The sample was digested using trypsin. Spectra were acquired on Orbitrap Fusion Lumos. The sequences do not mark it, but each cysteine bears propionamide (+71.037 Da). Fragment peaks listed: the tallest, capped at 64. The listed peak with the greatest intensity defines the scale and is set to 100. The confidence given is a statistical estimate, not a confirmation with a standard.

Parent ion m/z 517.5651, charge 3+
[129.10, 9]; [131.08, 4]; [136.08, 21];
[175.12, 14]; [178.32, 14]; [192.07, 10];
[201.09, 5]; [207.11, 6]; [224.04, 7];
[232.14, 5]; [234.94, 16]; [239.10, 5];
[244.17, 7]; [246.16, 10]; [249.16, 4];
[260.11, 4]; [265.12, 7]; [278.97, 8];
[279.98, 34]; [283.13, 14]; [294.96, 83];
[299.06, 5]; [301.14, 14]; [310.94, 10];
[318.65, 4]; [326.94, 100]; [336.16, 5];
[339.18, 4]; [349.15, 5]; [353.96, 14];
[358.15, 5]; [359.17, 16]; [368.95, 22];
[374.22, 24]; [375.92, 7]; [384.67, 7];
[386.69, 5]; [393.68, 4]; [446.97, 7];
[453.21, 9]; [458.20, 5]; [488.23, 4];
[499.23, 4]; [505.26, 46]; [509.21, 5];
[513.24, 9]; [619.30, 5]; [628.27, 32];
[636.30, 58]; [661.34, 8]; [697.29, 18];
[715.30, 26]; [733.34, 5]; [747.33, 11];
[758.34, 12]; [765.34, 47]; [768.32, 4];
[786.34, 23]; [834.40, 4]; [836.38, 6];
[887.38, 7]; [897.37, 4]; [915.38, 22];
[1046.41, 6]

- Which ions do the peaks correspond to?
  y1 +R: 175.12
y2 +A: 246.16
y3 +Q: 374.22
y4 +M: 505.26
y5 +M: 636.30
y5 2+: 318.65
y6 +E: 765.34
y7 +A: 836.38
b3 +SRD: 359.17
b5 +PG: 513.24
b6 +D: 628.27
b7 +S: 715.30
b7 2+: 358.15
b8 +A: 786.34
b8 2+: 393.68
b9 +E: 915.38
b9 2+: 458.20
b10 +M: 1046.41
y4-NH3: 488.23
y6-H2O: 747.33
y8-H2O 2+: 453.21
b7-H2O: 697.29
b7-H2O 2+: 349.15
b8-H2O: 768.32
b8-H2O 2+: 384.67
b9-H2O: 897.37
a8: 758.34
a9: 887.38
int AE: 201.09
int MQ: 260.11

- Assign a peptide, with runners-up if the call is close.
  SRDPGDSAEMMQAR
Reliability: 0.99

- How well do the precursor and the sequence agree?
  The error is +7.8 ppm relative to the theoretical m/z of 517.5611.